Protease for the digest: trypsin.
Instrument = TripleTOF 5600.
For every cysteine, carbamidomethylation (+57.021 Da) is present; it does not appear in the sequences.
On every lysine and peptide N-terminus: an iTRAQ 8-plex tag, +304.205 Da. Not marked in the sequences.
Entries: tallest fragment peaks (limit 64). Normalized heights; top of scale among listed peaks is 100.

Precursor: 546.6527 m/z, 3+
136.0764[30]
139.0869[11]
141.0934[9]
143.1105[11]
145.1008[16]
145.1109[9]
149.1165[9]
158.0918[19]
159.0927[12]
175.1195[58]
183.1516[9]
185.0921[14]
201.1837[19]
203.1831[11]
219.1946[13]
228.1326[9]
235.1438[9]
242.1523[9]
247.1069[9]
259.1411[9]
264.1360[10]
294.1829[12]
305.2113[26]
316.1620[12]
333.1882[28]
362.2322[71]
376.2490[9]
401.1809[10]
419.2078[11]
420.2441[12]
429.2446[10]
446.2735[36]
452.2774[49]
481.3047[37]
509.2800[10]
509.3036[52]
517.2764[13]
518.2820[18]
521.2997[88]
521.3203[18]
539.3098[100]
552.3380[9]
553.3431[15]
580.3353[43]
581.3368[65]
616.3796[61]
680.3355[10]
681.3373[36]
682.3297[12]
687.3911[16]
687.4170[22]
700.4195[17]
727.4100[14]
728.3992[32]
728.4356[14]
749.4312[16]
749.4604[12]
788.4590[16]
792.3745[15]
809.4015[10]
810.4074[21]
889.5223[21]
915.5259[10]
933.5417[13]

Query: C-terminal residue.
Residue: arginine (R).

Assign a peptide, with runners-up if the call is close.
1. FSPLTTAAVLGTR, very strong

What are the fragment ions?
y1 at 175.1195; y3 at 333.1882; y4 at 446.2735; y6 at 616.3796; y7 at 687.4170; y8 at 788.4590; y9 at 889.5223; b1 at 452.2774; b2 at 539.3098; b4 at 749.4604; y1-NH3 at 158.0918; y2-NH3 at 259.1411; y3-NH3 at 316.1620; y4-NH3 at 429.2446; b2-H2O at 521.2997; b6-H2O at 933.5417; int(AAV) at 242.1523; intact tag at 305.2113